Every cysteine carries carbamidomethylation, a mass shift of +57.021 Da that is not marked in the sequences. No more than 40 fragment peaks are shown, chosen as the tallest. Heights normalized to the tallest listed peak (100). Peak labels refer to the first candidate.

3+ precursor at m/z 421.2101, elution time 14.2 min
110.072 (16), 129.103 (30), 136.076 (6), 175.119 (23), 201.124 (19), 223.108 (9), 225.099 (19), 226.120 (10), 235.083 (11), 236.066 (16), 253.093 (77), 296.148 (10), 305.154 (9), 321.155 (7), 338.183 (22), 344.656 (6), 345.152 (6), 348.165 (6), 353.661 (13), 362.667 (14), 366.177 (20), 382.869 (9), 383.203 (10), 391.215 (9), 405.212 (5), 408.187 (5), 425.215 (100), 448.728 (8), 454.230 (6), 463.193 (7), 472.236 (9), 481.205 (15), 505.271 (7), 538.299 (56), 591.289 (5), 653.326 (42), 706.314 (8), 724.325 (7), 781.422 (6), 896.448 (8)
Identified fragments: [(110.07, "Imm-H"), (136.08, "Imm-Y"), (175.12, "y1"), (201.12, "internal LS"), (225.10, "a2"), (235.08, "b2-H2O"), (253.09, "b2"), (296.15, "b5-H2O 2+"), (305.15, "b5 2+"), (321.16, "y2-NH3"), (338.18, "y2"), (348.17, "b3-H2O"), (353.66, "b6-H2O 2+"), (362.67, "b6 2+"), (366.18, "b3"), (382.87, "y9 3+"), (383.20, "y9 3+ 13C"), (391.22, "y6 2+"), (408.19, "y3-NH3"), (425.22, "y3"), (448.73, "y7 2+"), (463.19, "b4-H2O"), (481.21, "b4"), (505.27, "y8 2+"), (538.30, "y4"), (591.29, "b5-H2O"), (653.33, "y5"), (706.31, "b6-H2O"), (724.33, "b6"), (781.42, "y6"), (896.45, "y7")]
Match: DHLDKDLSYR (very high)
Elemental formula: C54H84N16O19
Precursor error: -1.1 ppm
Intensity explained: 86%
Organism: Vibrio cholerae
Neutral mass: 1260.608 Da

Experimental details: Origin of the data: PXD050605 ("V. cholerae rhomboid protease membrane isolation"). organism=Vibrio cholerae O1 biovar El Tor str. N16961. The sample: strain: N16961; material: membrane fraction; fraction: gel band 10. Digestion enzyme: trypsin. Which instrument? Orbitrap Fusion Lumos.